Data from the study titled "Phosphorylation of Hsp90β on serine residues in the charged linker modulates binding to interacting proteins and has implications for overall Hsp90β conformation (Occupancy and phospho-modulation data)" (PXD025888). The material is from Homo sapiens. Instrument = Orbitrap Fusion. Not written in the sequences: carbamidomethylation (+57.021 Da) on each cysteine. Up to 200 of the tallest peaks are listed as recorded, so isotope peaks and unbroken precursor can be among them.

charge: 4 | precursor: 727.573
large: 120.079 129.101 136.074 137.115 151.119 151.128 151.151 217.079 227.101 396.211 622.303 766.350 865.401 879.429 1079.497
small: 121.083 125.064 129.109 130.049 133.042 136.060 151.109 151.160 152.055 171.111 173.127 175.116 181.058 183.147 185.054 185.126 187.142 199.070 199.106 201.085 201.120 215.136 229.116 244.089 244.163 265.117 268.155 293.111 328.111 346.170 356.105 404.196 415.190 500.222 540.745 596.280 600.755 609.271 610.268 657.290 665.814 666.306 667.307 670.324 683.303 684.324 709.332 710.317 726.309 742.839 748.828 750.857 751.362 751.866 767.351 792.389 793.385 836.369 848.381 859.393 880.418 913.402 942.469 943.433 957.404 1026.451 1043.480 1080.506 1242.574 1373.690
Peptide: unidentified
Observed mass: 2906.263 Da